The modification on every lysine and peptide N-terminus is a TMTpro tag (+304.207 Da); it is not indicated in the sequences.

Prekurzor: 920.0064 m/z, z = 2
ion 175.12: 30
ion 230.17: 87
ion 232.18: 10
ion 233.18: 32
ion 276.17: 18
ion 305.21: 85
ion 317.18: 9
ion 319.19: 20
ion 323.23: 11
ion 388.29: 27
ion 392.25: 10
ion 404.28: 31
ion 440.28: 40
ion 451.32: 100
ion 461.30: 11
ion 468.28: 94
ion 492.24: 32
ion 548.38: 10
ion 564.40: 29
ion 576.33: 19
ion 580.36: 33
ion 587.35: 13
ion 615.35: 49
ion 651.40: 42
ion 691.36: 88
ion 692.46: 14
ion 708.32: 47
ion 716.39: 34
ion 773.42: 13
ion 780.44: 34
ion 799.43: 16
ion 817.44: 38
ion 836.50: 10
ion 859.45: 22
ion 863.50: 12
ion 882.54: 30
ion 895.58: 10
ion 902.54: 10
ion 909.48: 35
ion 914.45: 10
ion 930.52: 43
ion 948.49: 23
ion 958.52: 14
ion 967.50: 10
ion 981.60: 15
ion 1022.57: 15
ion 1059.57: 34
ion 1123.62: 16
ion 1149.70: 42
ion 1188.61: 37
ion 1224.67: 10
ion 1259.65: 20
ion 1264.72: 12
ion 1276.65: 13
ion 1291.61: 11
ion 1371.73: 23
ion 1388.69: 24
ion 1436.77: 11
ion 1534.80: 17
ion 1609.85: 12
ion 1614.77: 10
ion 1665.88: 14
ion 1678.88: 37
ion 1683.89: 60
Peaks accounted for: y1 = 451.32; y2 = 580.36; y3 = 651.40; y4 = 780.44; y5 = 909.48; y6 = 1022.57; y7 = 1123.62; y8 = 1224.67; y9 = 1371.73; b1 = 468.28; b2 = 615.35; b3 = 716.39; b4 = 817.44; b5 = 930.52; b6 = 1059.57; b7 = 1188.61; b8 = 1259.65; b9 = 1388.69; b4-H2O = 799.43; a1 = 440.28; a2 = 587.35; cleaved tag = 305.21
Best candidate: YFTTLEEAEK
Confidence: confident
Next best: none found
Chemical formula: C72[13C]14H133N13[15N]4O26 | Bond coverage: 9 of 9 | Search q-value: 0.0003 | Protein: Sodium-independent sulfate anion transporter (Slc26a11, Q80ZD3) | Neutral mass: 1837.998 Da

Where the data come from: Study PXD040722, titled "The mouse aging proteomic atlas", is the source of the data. Sample source (organism): Mus musculus. Experimental condition: strain: C57BL/6J; genotype: wild type; mixed in run: ages 6, 15, 24 and 30 months. Proteins were subjected to digestion with trypsin. MS used: Orbitrap Fusion Lumos.